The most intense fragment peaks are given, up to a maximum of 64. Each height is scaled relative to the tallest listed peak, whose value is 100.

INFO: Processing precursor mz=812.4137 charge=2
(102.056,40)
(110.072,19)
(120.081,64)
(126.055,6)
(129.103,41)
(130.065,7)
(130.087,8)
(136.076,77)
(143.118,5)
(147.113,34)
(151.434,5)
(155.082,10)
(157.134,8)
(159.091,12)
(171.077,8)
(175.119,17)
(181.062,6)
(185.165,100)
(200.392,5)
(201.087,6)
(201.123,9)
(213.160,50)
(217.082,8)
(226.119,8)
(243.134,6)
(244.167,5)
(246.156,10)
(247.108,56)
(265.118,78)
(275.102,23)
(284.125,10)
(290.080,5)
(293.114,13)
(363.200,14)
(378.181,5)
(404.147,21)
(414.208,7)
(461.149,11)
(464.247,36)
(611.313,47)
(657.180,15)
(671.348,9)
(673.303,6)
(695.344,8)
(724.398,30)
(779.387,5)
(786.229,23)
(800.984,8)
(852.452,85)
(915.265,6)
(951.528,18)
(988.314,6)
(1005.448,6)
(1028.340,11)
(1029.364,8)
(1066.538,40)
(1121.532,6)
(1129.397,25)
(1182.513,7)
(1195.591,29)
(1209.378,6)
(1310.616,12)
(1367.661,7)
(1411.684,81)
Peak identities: E immonium at 102.056; F immonium at 120.081; y1 at 175.119; a2 at 185.165; VT internal at 201.123; b2 at 213.160; TD internal at 217.082; y3 at 363.200; TDED internal at 461.149; y4 at 464.247; y5 at 611.313; b6 at 673.303; y6 at 724.398; y7 at 852.452; y8 at 951.528; y9 at 1066.538; y10 at 1195.591; y11 at 1310.616; y12 at 1411.684
Proposed peptides:
1. LVTDEDVQLFTSTR	near certain
Molecular formula: C70H114N18O26 | Theoretical neutral mass: 1622.8152 Da | Error: -1.4 ppm | Intensity explained: 51% | Cleavages seen: 11 of 13 | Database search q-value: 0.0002 | Protein: Tryptophan--tRNA ligase, cytoplasmic (Tb03.5L5.820, Q580R7) | Position in protein: 365-378 | Order taken from the database: L1-V2, S12-T13

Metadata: Species: Trypanosoma brucei. Proteins were digested with trypsin. The peptides were measured on Q Exactive. Peaks come from MaxQuant's processed lists, in which most multiply charged fragments are given as 1+.